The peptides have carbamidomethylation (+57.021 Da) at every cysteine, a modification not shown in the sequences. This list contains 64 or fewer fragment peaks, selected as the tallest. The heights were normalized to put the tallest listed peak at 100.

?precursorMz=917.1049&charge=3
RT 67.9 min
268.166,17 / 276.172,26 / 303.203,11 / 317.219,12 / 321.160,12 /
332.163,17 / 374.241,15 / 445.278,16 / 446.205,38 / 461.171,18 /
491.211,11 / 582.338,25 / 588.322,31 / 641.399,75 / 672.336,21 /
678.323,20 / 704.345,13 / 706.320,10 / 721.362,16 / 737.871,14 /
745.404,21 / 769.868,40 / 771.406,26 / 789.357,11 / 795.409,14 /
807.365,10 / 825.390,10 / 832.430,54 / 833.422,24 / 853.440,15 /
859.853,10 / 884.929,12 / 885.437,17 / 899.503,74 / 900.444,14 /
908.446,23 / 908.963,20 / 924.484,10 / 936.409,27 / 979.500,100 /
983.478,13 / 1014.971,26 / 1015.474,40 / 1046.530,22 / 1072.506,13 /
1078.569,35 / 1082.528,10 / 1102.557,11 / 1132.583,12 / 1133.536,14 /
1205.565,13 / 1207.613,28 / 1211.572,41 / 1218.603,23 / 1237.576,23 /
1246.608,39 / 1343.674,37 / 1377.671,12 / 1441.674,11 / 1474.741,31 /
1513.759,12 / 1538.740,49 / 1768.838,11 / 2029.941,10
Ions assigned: 317.219 is y3+ +GLK | 445.278 is y4+ +Q | 582.338 is y5+ +H | 745.404 is y6+ +Y | 832.430 is y7+ +S | 979.500 is y8+ +F | 1078.569 is y9+ +V | 1207.613 is y10+ +E | 1441.674 is y12+ +SM[+15.9949] | 1538.740 is y13+ +P | 769.868 is y13++ | 1768.838 is y15+ +TE | 884.929 is y15++ | 1014.971 is y17++ +PY | 1237.576 is y21++ | 276.172 is b2+ +FK | 721.362 is b6+ | 1082.528 is b9+ +PYT | 1211.572 is b10+ +E | 1474.741 is y13-CH4SO+ | 737.871 is y13-CH4SO++ | 825.390 is y14-H2O++ | 1205.565 is y21-CH4SO++ | 704.345 is b6-NH3+ | 332.163 is int PAY | 446.205 is int PAYN | 461.171 is int EPSM[+15.9949] | 491.211 is int PYTE | 706.320 is int PAYNPY | 885.437 is y15++ isotope | 1015.474 is y17++ isotope
ID: FKPAYNPYTEPSM[+15.9949]EVFSYHQGLK - 99%
Explained intensity: 53%; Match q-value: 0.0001; Organism: Homo sapiens; Residues whose order the peaks leave open: F1-K2, P3-N6, P7-Y8, S12-M13, G21-K23

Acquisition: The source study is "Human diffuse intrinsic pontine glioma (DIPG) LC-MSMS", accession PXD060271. Sample: Homo sapiens. Conditions of this sample: material: cells; extract: anti-Flag immunoprecipitation. Proteins were cut into peptides with trypsin. For these measurements the instrument was Q Exactive HF and fragmentation was done by HCD.